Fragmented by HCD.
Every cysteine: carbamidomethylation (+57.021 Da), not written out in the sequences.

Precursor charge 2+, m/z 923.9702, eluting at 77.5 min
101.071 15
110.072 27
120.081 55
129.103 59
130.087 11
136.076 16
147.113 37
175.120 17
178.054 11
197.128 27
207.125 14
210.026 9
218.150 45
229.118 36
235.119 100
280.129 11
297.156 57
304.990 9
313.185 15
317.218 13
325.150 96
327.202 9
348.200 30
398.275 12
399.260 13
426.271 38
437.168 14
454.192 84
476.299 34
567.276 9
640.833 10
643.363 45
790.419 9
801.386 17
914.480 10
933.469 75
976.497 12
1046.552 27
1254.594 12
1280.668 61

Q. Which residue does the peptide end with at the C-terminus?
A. Lysine (K)

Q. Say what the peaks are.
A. y(1) (147.11) | y(2) (218.15) | y(3) (317.22) | y(8) (933.47) | y(9) (1046.55) | y(11) (1280.67) | y(11)++ (640.83) | b(3) (325.15) | b(4) (454.19) | b(5) (567.28) | b(7) (801.39) | b(8) (914.48) | b(11) (1254.59) | y(1)-H2O (129.10) | y(1)-NH3 (130.09) | b(4)-NH3 (437.17) | a(3) (297.16) | PH-CO internal (207.13) | VE internal (229.12) | PH internal (235.12) | IPH internal (348.20) | immonium Q (101.07) | immonium H (110.07) | immonium F (120.08)

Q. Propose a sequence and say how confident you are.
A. [Gln->pyro-Glu]-QNVEIPHLPQDFEVAK - 0.99